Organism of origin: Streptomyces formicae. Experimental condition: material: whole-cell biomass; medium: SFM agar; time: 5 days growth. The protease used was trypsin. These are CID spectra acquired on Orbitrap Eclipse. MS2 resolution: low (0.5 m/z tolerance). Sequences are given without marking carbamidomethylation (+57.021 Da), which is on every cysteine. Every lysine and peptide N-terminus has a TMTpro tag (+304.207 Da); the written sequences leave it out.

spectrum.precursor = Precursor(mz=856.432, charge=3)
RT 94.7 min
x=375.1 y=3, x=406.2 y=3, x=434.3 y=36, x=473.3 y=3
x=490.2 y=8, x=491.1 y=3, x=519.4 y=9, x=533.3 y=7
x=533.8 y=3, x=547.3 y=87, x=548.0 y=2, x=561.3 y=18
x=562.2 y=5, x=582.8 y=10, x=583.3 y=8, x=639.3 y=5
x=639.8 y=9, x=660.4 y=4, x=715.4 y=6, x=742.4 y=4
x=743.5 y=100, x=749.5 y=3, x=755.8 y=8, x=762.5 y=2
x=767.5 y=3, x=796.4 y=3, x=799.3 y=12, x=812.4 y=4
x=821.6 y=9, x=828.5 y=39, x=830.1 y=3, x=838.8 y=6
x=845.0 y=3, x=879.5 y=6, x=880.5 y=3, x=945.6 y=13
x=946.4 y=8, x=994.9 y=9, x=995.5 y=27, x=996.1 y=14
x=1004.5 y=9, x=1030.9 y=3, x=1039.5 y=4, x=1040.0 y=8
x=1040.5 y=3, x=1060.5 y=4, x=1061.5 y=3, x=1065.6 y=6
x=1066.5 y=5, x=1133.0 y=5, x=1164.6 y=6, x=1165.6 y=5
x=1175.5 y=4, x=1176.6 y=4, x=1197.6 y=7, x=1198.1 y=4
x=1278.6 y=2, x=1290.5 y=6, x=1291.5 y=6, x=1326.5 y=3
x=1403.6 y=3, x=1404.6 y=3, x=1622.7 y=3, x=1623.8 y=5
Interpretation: VFNTLGEVLN[Deamidated]DDPSTVADAER
Confidence: moderate, 70%
Alternative assignments: VFN[Deamidated]TLGEVLNDDPSTVADAER [very low, 25%]
The site of the modification is ambiguous.
Protein match: ATP synthase subunit beta (atpD, A0A291QFM2)
Location: 103-123
Protein's organism: Streptomyces formicae
Measured neutral mass: 2566.274 Da
Fragment assignments, taking the likeliest candidate:
561.3	y5
945.6	y9
582.8	b8 2+
1004.5	b16 2+
994.9	b16-H2O 2+
1040.0	b17 2+
490.2	y4
946.4	y9 iso1
1164.6	b8
879.5	b5
1065.6	b7
1290.5	y12
1291.5	y12 iso1
562.2	y5 iso1
1165.6	b8 iso1
1060.5	y10
660.4	y6
1175.5	y11
1176.6	y11 iso1
880.5	b5 iso1
749.5	b4-NH3
375.1	y3
1061.5	y10 iso1
491.1	y4 iso1
845.0	y16 2+
1403.6	y13
1622.7	b12